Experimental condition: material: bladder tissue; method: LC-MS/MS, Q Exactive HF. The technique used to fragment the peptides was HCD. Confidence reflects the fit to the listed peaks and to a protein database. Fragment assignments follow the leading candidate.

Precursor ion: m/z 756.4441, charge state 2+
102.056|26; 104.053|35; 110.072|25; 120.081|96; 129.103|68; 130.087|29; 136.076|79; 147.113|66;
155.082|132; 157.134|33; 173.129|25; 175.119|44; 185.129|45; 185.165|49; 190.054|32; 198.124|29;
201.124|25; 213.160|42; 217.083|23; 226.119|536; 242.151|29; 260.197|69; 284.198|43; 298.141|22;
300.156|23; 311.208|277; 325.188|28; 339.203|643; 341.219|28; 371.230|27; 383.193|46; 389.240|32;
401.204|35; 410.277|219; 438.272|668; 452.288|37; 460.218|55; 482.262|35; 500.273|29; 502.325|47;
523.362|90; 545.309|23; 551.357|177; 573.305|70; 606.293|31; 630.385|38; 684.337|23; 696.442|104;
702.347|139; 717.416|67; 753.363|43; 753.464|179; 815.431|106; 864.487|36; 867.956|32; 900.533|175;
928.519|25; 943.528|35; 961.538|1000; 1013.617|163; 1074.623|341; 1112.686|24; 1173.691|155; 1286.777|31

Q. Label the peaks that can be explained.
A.
147.113 → y1
260.197 → y2
389.240 → y3
502.325 → y4
630.385 → y6
717.416 → y7
864.487 → y8
961.538 → y9
1074.623 → y10
1173.691 → y11
1286.777 → y12
155.082 → b2
226.119 → b3
339.203 → b4
438.272 → b5
551.357 → b6
129.103 → y1-H2O
130.087 → y1-NH3
371.230 → y3-H2O
943.528 → y9-H2O
198.124 → a3
311.208 → a4
410.277 → a5
523.362 → a6
157.134 → int. AL-CO
185.129 → int. AL
185.165 → int. LV-CO
213.160 → int. LV
242.151 → int. GAL
284.198 → int. ALV
341.219 → int. GALV
460.218 → int. PFSGA
573.305 → int. PFSGAL
102.056 → imm(E)
120.081 → imm(F)

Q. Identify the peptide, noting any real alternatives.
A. PGALVIPFSGALELK (near certain, 99%)

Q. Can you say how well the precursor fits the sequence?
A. Using the theoretical m/z of 756.4452, one obtains an error of -1.5 ppm.

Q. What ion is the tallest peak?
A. m/z 961.538, ion y9, the last 9 residues (PFSGALELK), charge 1+.

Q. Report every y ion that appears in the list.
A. y1, y2, y3, y4, y6, y7, y8, y9, y10, y11 and y12.